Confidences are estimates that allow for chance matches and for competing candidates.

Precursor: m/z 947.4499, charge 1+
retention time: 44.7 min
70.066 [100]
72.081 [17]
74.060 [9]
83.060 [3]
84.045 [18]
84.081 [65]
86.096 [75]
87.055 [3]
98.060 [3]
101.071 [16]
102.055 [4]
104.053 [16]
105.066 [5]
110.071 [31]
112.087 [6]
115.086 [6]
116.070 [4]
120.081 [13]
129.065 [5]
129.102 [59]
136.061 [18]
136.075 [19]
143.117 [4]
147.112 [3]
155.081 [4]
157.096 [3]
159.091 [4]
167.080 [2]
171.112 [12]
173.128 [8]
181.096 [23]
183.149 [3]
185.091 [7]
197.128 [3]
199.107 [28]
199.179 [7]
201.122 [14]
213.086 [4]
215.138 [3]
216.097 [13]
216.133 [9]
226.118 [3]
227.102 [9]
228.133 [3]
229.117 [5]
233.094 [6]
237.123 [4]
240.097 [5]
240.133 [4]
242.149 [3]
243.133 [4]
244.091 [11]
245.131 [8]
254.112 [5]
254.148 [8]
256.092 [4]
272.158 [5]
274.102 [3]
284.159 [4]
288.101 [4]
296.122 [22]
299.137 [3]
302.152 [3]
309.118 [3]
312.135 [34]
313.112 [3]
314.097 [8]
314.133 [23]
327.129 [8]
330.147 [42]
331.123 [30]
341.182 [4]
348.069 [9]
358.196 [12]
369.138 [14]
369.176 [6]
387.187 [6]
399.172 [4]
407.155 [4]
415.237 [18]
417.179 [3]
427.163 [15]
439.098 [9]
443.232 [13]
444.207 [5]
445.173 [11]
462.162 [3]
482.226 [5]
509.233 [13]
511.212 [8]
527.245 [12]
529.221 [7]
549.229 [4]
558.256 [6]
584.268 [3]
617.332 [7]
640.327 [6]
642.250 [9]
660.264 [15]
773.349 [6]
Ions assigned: 617.33 y(6), 216.10 b(2) +SQ, 331.12 b(3) +D, 529.22 b(5) +PT, 660.26 b(6) +M, 773.35 b(7) +I, 157.10 y(2)-H2O, 511.21 b(5)-H2O, 642.25 b(6)-H2O, 296.12 internal DPT-H2O, 302.15 internal MIG, 312.14 internal PTM-H2O, 314.13 internal DPT, 330.15 internal PTM, 443.23 internal PTMI, 445.17 internal DPTM, 70.07 P immonium, 72.08 V immonium, 74.06 T immonium, 84.05 Q-NH3 immonium, 86.10 L/I immonium, 101.07 Q immonium, 104.05 M immonium
Putative peptide: SQDPTMIGV
How sure: 98%
Modifications: none
Molecular formula: C39H66N10O15S
Calculated monoisotopic mass: 946.4430 Da
Mass error: -0.4 ppm
Intensity explained: 43%
Bonds covered: 5 of 8
Measured neutral mass: 946.443 Da
Order taken from the database: S1-Q2, P4-T5, G8-V9

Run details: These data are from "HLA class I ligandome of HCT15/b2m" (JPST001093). Derived from Homo sapiens. Enzyme field: none; sample not digested. The measurements were made on Q Exactive.